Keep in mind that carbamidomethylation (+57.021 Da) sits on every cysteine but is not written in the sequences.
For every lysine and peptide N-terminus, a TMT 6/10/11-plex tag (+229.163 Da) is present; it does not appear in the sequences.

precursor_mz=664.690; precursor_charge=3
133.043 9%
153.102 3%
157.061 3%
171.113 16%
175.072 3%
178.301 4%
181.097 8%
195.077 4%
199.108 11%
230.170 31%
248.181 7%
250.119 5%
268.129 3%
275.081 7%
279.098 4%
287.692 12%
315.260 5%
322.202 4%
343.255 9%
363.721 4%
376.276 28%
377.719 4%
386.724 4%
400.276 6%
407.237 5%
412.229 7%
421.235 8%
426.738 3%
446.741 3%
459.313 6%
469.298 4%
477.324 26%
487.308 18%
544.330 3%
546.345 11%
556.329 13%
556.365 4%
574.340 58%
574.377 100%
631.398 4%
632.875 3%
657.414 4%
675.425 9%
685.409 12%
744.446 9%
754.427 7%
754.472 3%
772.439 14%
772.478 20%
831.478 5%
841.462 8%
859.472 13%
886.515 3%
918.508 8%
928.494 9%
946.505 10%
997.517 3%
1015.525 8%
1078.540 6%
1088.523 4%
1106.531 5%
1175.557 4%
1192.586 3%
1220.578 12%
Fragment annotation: y1 +K (376.276); y2 +T (477.324); y3 +P (574.377); y3^2 (287.692); y4 +T (675.425); y5 +P (772.478); y6 +N (886.515); b1 +L (343.255); b2 +G (400.276); b3 +S (487.308); b4 +S (574.340); b6 +PT (772.439); b7 +S (859.472); b8 +S (946.505); b9 +C (1106.531); b10 +N (1220.578); y3-H2O (556.365); y4-H2O (657.414); y5-H2O (754.472); b3-H2O (469.298); b4-H2O (556.329); b6-H2O (754.427); b7-H2O (841.462); b8-H2O (928.494); b9-H2O (1088.523); a1 (315.260); a3 (459.313); a4 (546.345); a6 (744.446); a7 (831.478); a8 (918.508); a9 (1078.540); a10 (1192.586); int. SS-H2O (157.061); int. PT-CO (171.113); int. SS (175.072); int. PT-H2O (181.097); int. PT (199.108); int. CN (275.081); immonium C(cam) (133.043); cleaved tag (230.170)
Assignment: LGSSPTSSCNPTPTK
Est. probability: 99%
Molecular formula: C78[13C]8H144N20[15N]2O29S | Matched intensity: 84% | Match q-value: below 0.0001 | Taxon: Mus musculus | Precursor neutral mass: 1991.048 Da | Residues the ladder does not order: P5-T6

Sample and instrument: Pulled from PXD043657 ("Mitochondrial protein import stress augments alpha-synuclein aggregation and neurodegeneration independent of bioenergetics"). organism=Mus musculus. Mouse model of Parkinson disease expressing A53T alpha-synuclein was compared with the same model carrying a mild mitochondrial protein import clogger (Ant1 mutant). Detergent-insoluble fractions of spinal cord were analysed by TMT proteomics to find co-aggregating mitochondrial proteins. Sample conditions: material: spinal cord, Triton X-100 insoluble fraction; extract: 0.5% Triton X-100 insoluble fraction. Protease: trypsin. Acquisition instrument: Orbitrap Fusion Lumos.